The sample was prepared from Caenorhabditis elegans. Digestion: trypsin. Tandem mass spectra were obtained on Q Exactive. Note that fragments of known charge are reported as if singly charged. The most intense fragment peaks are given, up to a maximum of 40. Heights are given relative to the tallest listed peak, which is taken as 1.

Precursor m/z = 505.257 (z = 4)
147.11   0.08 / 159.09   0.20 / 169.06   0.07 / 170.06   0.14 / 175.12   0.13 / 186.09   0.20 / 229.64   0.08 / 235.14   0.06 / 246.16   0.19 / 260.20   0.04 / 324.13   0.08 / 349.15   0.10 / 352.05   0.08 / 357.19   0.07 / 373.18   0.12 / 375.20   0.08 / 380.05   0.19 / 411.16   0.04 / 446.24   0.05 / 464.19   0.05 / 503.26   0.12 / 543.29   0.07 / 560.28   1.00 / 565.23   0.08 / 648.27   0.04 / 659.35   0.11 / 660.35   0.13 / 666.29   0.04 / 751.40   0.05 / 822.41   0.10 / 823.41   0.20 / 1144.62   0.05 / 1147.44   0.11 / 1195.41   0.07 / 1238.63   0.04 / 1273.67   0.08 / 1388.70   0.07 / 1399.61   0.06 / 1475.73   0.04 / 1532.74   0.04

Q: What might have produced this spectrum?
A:
- TRDIGSDEEREEIEVLK, near certain

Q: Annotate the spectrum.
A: 147.11 [y1+], 260.20 [y2+], 373.18 [b3+], 543.29 [b5+], 823.41 [y14++], 1144.62 [y9+], 1273.67 [y10+], 1388.70 [y11+], 1399.61 [b12-H2O+], 1475.73 [y12+], 1532.74 [y13+]

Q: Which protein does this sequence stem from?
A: BUD13 homolog (bud-13, P30640), residues 52 to 68.

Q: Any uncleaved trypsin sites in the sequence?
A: 2; cleavage was missed after R2 and R10.

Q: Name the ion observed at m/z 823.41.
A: Ion: y14++. m/z: 823.41. Corresponds to the last 14 residues (IGSDEEREEIEVLK), charge 2+.

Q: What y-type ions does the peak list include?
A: y1, y2, y9, y10, y11, y12, y13 and y14.